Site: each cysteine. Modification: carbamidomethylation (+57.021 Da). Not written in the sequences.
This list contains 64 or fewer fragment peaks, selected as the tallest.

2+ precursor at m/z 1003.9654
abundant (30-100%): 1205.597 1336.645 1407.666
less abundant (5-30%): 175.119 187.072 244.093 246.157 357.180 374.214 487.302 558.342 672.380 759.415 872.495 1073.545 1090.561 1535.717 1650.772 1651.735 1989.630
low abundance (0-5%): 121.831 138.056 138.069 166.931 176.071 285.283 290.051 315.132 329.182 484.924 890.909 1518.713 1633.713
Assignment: GEGLDQAMDW[Dioxidation]LSNALQAR
ID confidence: 90%
Modifications: dioxidation on W10; Mass error: -0.1 ppm; Matched intensity: 90%; Cleavages seen: 16 of 17; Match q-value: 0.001; From protein: ADP-ribosylation factor-like protein 1 (LOC118263374, A0A9R0CW47); Residues: 162-179
Fragment ions: 175.119 is y1 | 187.072 is b2 | 244.093 is b3 | 246.157 is y2 | 315.132 is int DQA | 329.182 is a4 | 357.180 is b4 | 374.214 is y3 | 487.302 is y4 | 558.342 is y5 | 672.380 is y6 | 759.415 is y7 | 872.495 is y8 | 1073.545 is y9-NH3 | 1090.561 is y9 | 1205.597 is y10 | 1336.645 is y11 | 1407.666 is y12 | 1518.713 is y13-NH3 | 1535.717 is y13 | 1633.713 is b15 | 1650.772 is y14

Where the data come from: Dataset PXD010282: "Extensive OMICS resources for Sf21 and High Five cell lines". Species listed for the study: Spodoptera frugiperda and Trichoplusia ni. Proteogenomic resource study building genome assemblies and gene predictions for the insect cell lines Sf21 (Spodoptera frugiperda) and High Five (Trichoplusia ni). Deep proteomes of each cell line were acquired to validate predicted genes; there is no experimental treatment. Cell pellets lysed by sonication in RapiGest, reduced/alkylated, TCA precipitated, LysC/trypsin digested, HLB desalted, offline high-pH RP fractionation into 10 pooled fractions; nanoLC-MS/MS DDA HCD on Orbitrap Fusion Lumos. The sample: strain: High Five; material: cells; extract: tryptic peptides, high pH reversed-phase prefractionated; method: MaxQuant Andromeda peak list, HCD FTMS. Proteins were proteolysed with trypsin. Charge deconvolution was applied to those fragments whose charge was readable.